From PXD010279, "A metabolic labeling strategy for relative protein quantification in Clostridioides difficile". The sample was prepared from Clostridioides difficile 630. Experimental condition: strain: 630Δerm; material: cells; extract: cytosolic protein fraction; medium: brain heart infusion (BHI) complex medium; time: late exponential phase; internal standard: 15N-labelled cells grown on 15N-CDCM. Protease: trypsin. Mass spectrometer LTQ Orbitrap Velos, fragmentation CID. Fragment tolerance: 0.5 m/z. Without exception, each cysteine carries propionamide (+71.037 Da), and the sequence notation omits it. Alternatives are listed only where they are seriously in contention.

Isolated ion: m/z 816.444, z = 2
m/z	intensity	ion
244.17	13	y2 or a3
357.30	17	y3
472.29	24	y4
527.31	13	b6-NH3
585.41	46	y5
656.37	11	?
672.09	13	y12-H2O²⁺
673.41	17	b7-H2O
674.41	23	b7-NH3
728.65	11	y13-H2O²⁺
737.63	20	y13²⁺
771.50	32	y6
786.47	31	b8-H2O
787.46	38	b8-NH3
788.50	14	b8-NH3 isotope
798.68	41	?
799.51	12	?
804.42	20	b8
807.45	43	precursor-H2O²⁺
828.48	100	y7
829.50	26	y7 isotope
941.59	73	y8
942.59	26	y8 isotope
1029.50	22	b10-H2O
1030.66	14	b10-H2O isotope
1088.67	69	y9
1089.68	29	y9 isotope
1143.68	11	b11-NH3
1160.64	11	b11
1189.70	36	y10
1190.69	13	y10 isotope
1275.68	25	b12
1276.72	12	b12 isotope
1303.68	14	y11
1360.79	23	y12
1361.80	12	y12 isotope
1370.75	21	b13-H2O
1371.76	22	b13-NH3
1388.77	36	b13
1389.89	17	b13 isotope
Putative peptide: TGLGNTFLGWIDLPK
Match confidence: 0.99
PTMs: none | Elemental formula: C77H118N18O21 | Calculated mass: 1630.8719 Da | Species: Clostridioides difficile | Observed mass: 1630.873 Da | Residues the ladder does not order: T1-G2, P14-K15